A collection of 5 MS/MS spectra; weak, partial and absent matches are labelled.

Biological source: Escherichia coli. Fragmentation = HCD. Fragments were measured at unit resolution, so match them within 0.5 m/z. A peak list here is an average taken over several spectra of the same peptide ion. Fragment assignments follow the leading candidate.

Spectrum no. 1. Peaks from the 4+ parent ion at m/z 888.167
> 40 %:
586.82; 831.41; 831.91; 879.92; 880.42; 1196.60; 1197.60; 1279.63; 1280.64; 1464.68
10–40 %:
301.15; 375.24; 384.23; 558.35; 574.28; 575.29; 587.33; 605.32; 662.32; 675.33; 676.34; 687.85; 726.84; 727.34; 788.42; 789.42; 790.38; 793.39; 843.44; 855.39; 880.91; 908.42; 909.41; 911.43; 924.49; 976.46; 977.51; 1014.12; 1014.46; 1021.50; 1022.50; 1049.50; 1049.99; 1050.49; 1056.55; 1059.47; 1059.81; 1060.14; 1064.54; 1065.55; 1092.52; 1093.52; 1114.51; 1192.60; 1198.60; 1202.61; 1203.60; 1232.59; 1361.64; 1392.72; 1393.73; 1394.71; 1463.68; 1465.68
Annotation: y3+ +ISR = 375.24, b5+ = 662.32, b15-H2O++ = 879.92
Sequences that fit:
* C(+57.02)PEC(+57.02)DIPVIYGDTQKSNVLENNDVEDVAISR (60%)
* another sequence or form (40%)

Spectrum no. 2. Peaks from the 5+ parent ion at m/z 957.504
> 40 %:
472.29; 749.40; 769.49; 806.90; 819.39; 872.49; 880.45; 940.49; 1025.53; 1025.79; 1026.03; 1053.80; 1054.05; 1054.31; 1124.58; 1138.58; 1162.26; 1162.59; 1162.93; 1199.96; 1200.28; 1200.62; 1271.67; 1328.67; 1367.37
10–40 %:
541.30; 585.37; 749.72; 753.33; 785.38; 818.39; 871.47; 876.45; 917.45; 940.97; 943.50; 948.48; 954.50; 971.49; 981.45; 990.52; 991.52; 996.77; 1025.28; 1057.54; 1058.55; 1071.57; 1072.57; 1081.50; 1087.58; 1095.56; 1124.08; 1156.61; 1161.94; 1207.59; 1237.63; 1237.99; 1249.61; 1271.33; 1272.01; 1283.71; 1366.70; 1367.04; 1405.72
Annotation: y8+ = 1081.50, y29+++ = 1095.56, y30+++ +E = 1138.58, y31+++ +A = 1162.26, y32+++ +L = 1199.96, y33+++ +L = 1237.63, y36+++ +TAT = 1328.67, y37+++ +D = 1367.04
Sequences that fit:
* ATEGTLIDTATLLAELARPDLLSGDPTHGQLAQAFNQLQHRPFR (90%)
Mods: none

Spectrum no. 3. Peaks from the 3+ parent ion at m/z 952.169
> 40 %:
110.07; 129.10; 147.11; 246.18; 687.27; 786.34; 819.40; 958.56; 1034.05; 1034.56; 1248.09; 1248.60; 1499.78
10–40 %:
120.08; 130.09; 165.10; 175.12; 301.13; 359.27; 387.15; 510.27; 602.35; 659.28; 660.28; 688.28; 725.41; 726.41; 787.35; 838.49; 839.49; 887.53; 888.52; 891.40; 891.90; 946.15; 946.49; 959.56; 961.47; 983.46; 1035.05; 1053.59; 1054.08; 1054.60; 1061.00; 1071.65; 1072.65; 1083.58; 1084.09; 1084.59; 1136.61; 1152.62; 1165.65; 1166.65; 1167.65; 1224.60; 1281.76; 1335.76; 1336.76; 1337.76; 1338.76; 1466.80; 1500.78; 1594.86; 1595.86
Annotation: y1+ +R = 175.12, y3+ +VI = 387.15, y11+ = 1224.60, y12+ +G = 1281.76, y19++ = 1053.59, prec-H2O+++ = 946.49, imm(H) = 110.07, imm(F) = 120.08
Sequences that fit:
* DFVN(+0.98)SGKPVFAIC(+57.02)HGPQLLISADVIR (60%)
* another sequence or form (40%)

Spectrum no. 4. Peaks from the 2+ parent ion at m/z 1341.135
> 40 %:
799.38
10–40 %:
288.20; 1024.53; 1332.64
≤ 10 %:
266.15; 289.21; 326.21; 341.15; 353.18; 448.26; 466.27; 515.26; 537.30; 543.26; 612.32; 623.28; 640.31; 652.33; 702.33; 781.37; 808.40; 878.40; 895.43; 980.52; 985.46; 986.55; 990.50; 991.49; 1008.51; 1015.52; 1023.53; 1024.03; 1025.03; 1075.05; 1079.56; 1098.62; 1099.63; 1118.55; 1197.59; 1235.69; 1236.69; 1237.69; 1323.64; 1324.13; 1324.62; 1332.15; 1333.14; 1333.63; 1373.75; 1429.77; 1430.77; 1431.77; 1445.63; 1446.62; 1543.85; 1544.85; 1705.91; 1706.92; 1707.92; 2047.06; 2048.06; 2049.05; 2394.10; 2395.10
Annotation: y8+ = 986.55, y9+ +L = 1099.63, y10+ +H = 1236.69, y11+ +H = 1373.75, y12+ +G = 1430.77, y13+ +I = 1543.85, y14+ +Y = 1706.92, y17+ +PQD = 2047.06, y17++ = 1024.03, b13+ = 1445.63, y2+ or b3+ = 288.20, prec-H2O++ = 1332.15, y10+ M+1 = 1237.69, y12+ M+1 = 1431.77, b13+ M+1 = 1446.62, y13+ M+1 = 1544.85, y14+ M+1 = 1707.92
Sequences that fit:
* ASEN(+0.98)MTPQDYIGHHLNN(+0.98)LQLDLR (30%)
* ASEN(+0.98)MTPQDYIGHHLN(+0.98)NLQLDLR (30%)
* ASENMTPQ(+0.98)DYIGHHLNN(+0.98)LQLDLR (10%)
* ASENMTPQ(+0.98)DYIGHHLN(+0.98)NLQLDLR (10%)
Localization is not certain.

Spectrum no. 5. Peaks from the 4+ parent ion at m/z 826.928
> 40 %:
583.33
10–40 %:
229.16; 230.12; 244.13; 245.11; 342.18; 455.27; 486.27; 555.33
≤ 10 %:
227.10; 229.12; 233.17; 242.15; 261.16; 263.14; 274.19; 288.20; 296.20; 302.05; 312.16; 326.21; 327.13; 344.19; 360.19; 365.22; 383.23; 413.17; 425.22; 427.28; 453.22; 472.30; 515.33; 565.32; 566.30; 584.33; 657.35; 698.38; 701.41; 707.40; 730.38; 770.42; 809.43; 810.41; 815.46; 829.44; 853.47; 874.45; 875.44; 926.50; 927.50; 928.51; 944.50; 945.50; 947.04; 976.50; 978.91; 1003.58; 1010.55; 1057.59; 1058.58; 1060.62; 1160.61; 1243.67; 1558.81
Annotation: y2+ +LR = 288.20, y4+ +QV = 515.33, y5+ +W = 701.41, y6+ +N = 815.46, y7+ +E = 944.50, y8+ +L = 1057.59, y9+ +W = 1243.67, b2+ +DI = 229.16, b3+ +D = 344.19, b6+ +SIL = 657.35, b7+ +L = 770.42, b16++ = 874.45, b16+++ = 583.33, b3-H2O+ = 326.21, b4-H2O+ = 413.17, y7-H2O+ or a9+ = 926.50, y7+ M+1 = 945.50
Sequences that fit:
* DIDSILLLAGYYDPVVAQDWLENWQVLR (90%)
Mods: none